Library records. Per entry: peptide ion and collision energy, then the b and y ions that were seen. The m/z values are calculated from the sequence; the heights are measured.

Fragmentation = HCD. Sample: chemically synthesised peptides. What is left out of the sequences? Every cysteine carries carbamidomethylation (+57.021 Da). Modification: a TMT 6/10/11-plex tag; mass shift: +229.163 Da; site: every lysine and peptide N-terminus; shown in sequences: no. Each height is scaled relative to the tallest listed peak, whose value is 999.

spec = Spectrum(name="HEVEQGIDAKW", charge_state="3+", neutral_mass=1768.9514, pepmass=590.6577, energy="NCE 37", peaks=[(184.12,20,"b1++"),(205.10,60,"y1"),(248.64,160,"b2++"),(298.17,150,"b3++"),(362.70,220,"b4++"),(367.23,350,"b1"),(426.72,220,"b5++"),(455.24,290,"b6++"),(496.27,929,"b2"),(562.36,450,"y2"),(569.29,10,"b8++"),(595.34,609,"b3"),(633.39,529,"y3"),(724.38,639,"b4"),(748.42,999,"y4"),(783.44,30,"b10++"),(852.44,200,"b5"),(861.50,100,"y5"),(909.46,440,"b6"),(918.52,240,"y6"),(1022.55,20,"b7"),(1046.58,20,"y7"),(1137.57,20,"b8")])

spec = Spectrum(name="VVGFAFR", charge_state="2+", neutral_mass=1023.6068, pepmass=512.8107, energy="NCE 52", peaks=[(175.12,999,"y1"),(322.19,110,"y2"),(329.24,749,"b1"),(393.22,70,"y3"),(428.31,360,"b2"),(485.33,939,"b3"),(540.29,20,"y4"),(597.31,50,"y5"),(632.40,240,"b4"),(696.38,40,"y6"),(703.43,20,"b5")])

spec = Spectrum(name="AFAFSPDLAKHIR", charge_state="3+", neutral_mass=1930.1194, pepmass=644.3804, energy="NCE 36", peaks=[(175.12,490,"y1"),(288.20,70,"y2"),(301.21,270,"b1"),(391.76,20,"y4++"),(425.26,70,"y3"),(427.28,40,"y5++"),(448.28,160,"b2"),(483.82,999,"y6++"),(519.31,250,"b3"),(589.86,120,"y8++"),(633.38,120,"y9++"),(666.38,230,"b4"),(706.91,100,"y10++"),(742.43,140,"y11++"),(753.41,250,"b5"),(753.94,220,"b10++"),(782.52,40,"y4"),(815.97,190,"y12++"),(822.47,160,"b11++"),(853.56,50,"y5"),(879.01,170,"b12++"),(965.49,370,"b7"),(1078.58,30,"b8"),(1081.67,30,"y7"),(1149.61,30,"b9"),(1178.72,190,"y8"),(1265.75,90,"y9"),(1412.82,50,"y10"),(1483.86,20,"y11")])

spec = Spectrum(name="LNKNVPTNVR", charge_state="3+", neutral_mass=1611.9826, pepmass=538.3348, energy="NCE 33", peaks=[(175.12,400,"y1"),(274.19,30,"y2"),(293.67,20,"y5++"),(343.25,100,"b1"),(407.78,100,"b3++"),(457.30,30,"b2"),(464.80,360,"b4++"),(489.28,20,"y4"),(514.34,999,"b5++"),(578.85,50,"y8++"),(586.33,380,"y5"),(613.39,150,"b7++"),(635.88,260,"y9++"),(670.41,430,"b8++"),(685.40,50,"y6"),(719.94,210,"b9++"),(799.44,40,"y7")])

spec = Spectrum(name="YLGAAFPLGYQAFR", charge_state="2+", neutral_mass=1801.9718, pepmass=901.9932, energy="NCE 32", peaks=[(175.12,180,"y1"),(393.23,659,"b1"),(506.32,460,"b2"),(521.28,40,"y4"),(563.34,240,"b3"),(634.38,370,"b4"),(684.35,30,"y5"),(705.41,629,"b5"),(741.37,140,"y6"),(852.48,989,"b6"),(854.45,30,"y7"),(951.50,909,"y8"),(1062.62,150,"b8"),(1098.57,420,"y9"),(1119.64,130,"b9"),(1169.61,380,"y10"),(1240.65,260,"y11"),(1282.70,130,"b10"),(1297.67,999,"y12"),(1410.75,869,"y13"),(1481.80,70,"b12"),(1628.87,100,"b13")])

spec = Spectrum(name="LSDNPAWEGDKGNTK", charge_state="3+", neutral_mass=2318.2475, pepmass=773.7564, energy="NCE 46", peaks=[(343.25,350,"b1"),(376.28,230,"y1"),(430.29,200,"b2"),(477.32,140,"y2"),(503.33,120,"y5++"),(545.31,999,"b3"),(589.35,40,"y7++"),(591.37,80,"y3"),(648.39,170,"y4"),(653.87,20,"y8++"),(659.36,599,"b4"),(746.91,20,"y9++"),(756.41,150,"b5"),(782.43,30,"y10++"),(827.45,150,"b6"),(830.96,10,"y11++"),(1005.65,40,"y5"),(1013.53,30,"b7"),(1142.57,20,"b8"),(1177.69,30,"y7"),(1314.62,20,"b10")])

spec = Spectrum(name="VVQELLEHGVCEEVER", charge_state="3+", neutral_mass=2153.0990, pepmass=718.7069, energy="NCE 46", peaks=[(175.12,410,"y1"),(304.16,50,"y2"),(329.24,430,"b1"),(403.23,120,"y3"),(428.31,460,"b2"),(532.27,100,"y4"),(556.37,500,"b3"),(557.75,20,"y9++"),(589.34,20,"b8++"),(617.85,30,"b9++"),(661.32,50,"y5"),(685.41,999,"b4"),(798.49,380,"b5"),(821.35,110,"y6"),(911.58,120,"b6"),(920.41,50,"y7"),(977.44,280,"y8"),(1040.62,80,"b7"),(1114.49,60,"y9"),(1243.54,30,"y10"),(1356.62,10,"y11")])

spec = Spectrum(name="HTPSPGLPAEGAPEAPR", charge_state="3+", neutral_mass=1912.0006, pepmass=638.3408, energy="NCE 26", peaks=[(272.17,20,"y2"),(285.16,70,"y5++"),(326.68,30,"b4++"),(343.21,30,"y3"),(367.23,10,"b1"),(403.72,410,"b6++"),(460.26,370,"b7++"),(468.28,60,"b2"),(497.75,999,"y10++"),(508.79,90,"b8++"),(544.31,90,"b9++"),(554.29,30,"y11++"),(569.30,280,"y5"),(608.83,100,"b10++"),(631.33,80,"y13++"),(637.34,90,"b11++"),(640.34,40,"y6"),(652.36,130,"b4"),(672.86,80,"b12++"),(697.36,220,"y7"),(806.44,80,"b6"),(826.41,140,"y8"),(897.44,100,"y9"),(919.52,509,"b7"),(994.50,360,"y10")])

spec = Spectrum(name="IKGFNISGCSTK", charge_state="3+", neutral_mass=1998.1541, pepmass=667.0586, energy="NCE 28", peaks=[(343.25,120,"b1"),(350.76,120,"b2++"),(362.70,60,"y4++"),(376.28,240,"y1"),(379.27,80,"b3++"),(434.72,20,"y6++"),(452.80,220,"b4++"),(477.32,200,"y2"),(491.27,10,"y7++"),(509.83,999,"b5++"),(564.36,340,"y3"),(566.37,869,"b6++"),(609.88,749,"b7++"),(638.39,240,"b8++"),(700.51,30,"b2"),(718.41,180,"b9++"),(724.39,120,"y4"),(757.53,10,"b3"),(761.93,110,"b10++"),(781.41,310,"y5"),(812.45,40,"b11++"),(828.96,110,"y11++"),(868.44,390,"y6"),(904.60,20,"b4"),(981.52,70,"y7"),(1018.64,50,"b5"),(1095.57,30,"y8"),(1131.73,10,"b6"),(1218.76,10,"b7"),(1299.66,20,"y10")])

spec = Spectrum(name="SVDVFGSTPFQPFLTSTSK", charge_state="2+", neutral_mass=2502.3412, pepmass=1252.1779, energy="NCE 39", peaks=[(317.20,220,"b1"),(376.28,200,"y1"),(416.27,120,"b2"),(463.31,160,"y2"),(531.30,999,"b3"),(564.36,130,"y3"),(630.37,320,"b4"),(651.39,150,"y4"),(752.44,240,"y5"),(777.43,210,"b5"),(834.46,150,"b6"),(835.45,40,"y13++"),(865.52,120,"y6"),(921.49,180,"b7"),(1012.59,50,"y7"),(1022.54,180,"b8"),(1109.64,330,"y8"),(1394.72,80,"b11"),(1481.82,90,"y11")])

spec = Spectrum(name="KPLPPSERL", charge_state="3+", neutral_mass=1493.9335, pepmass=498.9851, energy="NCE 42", peaks=[(132.10,40,"y1"),(288.20,190,"y2"),(294.22,709,"b1++"),(301.17,40,"y5++"),(342.74,200,"b2++"),(349.70,130,"y6++"),(399.29,999,"b3++"),(417.25,20,"y3"),(447.81,60,"b4++"),(504.28,40,"y4"),(539.85,100,"b6++"),(587.43,200,"b1"),(601.33,270,"y5"),(604.38,100,"b7++"),(684.48,20,"b2"),(698.38,490,"y6"),(797.56,50,"b3"),(811.47,40,"y7"),(908.52,390,"y8")])

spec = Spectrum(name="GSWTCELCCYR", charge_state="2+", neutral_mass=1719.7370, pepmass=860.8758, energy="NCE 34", peaks=[(175.12,809,"y1"),(287.19,480,"b1"),(338.18,270,"y2"),(374.22,689,"b2"),(498.21,220,"y3"),(560.30,490,"b3"),(658.24,230,"y4"),(661.35,490,"b4"),(771.33,629,"y5"),(821.38,350,"b5"),(900.37,160,"y6"),(950.42,999,"b6"),(1060.40,260,"y7"),(1063.51,420,"b7"),(1161.45,320,"y8"),(1223.54,190,"b8"),(1347.53,200,"y9"),(1383.57,80,"b9"),(1434.56,130,"y10")])

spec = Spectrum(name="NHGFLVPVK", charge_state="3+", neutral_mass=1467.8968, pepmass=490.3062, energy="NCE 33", peaks=[(241.14,80,"b2++"),(269.65,619,"b3++"),(286.70,450,"y3++"),(336.24,20,"y4++"),(343.18,999,"b4++"),(376.28,290,"y1"),(399.73,330,"b5++"),(449.26,10,"b6++"),(475.34,100,"y2"),(481.27,30,"b2"),(538.29,80,"b3"),(572.40,480,"y3"),(671.47,30,"y4"),(685.36,100,"b4"),(798.45,80,"b5"),(897.51,30,"b6")])